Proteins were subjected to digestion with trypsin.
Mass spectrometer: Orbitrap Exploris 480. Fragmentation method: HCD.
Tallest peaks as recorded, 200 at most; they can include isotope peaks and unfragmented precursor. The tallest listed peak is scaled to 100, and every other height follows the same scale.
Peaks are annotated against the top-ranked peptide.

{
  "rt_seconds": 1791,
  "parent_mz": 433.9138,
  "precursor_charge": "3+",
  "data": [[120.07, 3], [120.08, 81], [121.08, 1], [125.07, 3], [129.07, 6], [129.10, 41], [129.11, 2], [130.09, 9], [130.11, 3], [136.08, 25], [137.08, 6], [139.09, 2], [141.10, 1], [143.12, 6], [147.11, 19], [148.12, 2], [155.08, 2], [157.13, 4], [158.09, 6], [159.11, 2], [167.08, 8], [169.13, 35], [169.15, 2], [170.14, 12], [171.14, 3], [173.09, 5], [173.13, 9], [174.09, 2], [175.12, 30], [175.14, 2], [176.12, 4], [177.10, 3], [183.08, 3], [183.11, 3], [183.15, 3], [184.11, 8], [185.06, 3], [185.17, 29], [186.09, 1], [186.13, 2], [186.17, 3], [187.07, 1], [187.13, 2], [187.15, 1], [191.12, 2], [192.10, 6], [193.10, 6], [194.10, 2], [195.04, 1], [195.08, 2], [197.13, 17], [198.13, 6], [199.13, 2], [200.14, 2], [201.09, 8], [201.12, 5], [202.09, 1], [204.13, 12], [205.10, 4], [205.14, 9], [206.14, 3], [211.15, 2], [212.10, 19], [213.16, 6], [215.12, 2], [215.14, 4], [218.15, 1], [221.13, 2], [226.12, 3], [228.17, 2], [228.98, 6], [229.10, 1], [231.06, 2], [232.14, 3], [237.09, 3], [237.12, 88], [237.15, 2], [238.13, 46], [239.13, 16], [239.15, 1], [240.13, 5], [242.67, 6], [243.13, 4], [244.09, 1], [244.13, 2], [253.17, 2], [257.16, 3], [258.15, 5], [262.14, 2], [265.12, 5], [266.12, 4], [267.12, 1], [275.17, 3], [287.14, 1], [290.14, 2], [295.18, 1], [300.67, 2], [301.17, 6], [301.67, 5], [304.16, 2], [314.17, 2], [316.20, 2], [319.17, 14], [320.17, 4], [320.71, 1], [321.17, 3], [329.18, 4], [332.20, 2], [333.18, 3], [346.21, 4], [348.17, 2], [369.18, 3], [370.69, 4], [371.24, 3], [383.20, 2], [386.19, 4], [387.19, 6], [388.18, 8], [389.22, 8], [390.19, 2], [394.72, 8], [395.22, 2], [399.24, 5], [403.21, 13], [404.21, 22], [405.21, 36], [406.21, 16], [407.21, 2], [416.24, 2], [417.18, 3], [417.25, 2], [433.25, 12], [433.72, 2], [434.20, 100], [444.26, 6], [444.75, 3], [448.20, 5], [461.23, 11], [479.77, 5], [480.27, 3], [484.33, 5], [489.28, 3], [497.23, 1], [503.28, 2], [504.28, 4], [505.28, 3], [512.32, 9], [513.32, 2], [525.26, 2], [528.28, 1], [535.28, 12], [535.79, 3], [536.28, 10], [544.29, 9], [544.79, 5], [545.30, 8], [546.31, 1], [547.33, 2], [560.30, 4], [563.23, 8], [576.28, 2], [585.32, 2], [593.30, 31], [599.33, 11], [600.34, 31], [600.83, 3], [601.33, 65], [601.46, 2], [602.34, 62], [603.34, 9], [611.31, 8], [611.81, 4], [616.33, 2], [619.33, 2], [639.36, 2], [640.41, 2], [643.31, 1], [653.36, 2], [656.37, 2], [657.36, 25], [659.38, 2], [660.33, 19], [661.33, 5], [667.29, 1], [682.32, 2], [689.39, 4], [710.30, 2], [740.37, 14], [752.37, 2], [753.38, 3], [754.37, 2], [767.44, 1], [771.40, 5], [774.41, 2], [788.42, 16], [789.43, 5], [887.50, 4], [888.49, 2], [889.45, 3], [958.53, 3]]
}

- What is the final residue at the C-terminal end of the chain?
  It is arginine (R).

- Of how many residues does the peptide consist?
  It has 11 residues.

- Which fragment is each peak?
  - y1 +R, 175.12
- y2 +E, 304.16
- y3 +L, 417.25
- y4 +Q, 545.30
- y5 +D, 660.33
- y6 +K, 788.42
- y6 2+, 394.72
- y7 +V, 887.50
- y8 +A, 958.53
- y8 2+, 479.77
- y9 2+ +E, 544.29
- b2 +VI, 213.16
- b6, 640.41
- b6 2+, 320.71
- y1-NH3, 158.09
- y3-H2O, 399.24
- y4-NH3, 528.28
- y6-NH3, 771.40
- y9-H2O 2+, 535.28
- a2, 185.17
- immonium R, 129.11
- y1 isotope, 176.12
- a2 isotope, 186.17
- y6 2+ isotope, 395.22
- y8 2+ isotope, 480.27
- y9-H2O 2+ isotope, 535.79
- y9 2+ isotope, 544.79
- y4 isotope, 546.31
- y5 isotope, 661.33
- y6 isotope, 789.43

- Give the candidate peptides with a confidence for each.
  VIEAVKDQLER (very strong, 99%)

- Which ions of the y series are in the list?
  y1, y2, y3, y4, y5, y6, y7, y8 and y9.

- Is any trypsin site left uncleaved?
  The chain stayed uncut after K6, which makes 1.

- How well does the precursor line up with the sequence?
  The expected m/z is 433.9137, making the error +0.1 ppm.